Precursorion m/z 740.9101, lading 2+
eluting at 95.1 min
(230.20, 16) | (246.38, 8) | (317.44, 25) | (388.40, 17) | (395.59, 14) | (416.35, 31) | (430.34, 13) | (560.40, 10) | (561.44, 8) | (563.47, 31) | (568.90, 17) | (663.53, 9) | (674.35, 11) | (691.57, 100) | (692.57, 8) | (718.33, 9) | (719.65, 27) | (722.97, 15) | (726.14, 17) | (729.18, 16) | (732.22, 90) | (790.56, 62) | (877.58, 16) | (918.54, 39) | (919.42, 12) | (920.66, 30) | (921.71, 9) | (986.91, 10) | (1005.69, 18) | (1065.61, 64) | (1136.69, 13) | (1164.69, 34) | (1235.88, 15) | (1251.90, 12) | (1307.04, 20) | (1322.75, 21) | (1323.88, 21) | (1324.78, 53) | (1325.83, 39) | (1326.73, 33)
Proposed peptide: (tmt)-SVFQVSQMVAR, 99%
Modified residues: a TMT 6/10/11-plex tag on the N-terminus | Molecular formula: C62[13C]4H110N17[15N]O18S | Mass error: -1.0 ppm | Explained intensity: 61% | Backbone bonds with an ion: 9 of 10 | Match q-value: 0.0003 | Source protein: Carbonyl reductase [NADPH] 2 (Cbr2, P08074) | Organism: Mus musculus | Precursor neutral mass: 1479.806 Da
What each peak is:
691.57	y6 or b4
732.22	p-H2O²⁺
1065.61	y9
790.56	y7
918.54	y8
1164.69	y10
563.47	b3
416.35	b2
317.44	b1
1307.04	b10
1005.69	b7
388.40	a2
877.58	b6
1235.88	b9
1136.69	b8
919.42	y8+i
674.35	b4-NH3 or y6-NH3
663.53	a4
246.38	y2

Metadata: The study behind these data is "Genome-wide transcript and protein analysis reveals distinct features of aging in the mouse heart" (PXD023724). Source species: Mus musculus. Recorded for this sample: strain: Diversity Outbred; material: heart; mixed in run: 10 mice of ages 6, 12 and 18 months, both sexes. The sample was digested using trypsin. How were the spectra acquired? On Orbitrap Fusion, using CID. Fragment masses are of low resolution, good to about 0.5 m/z.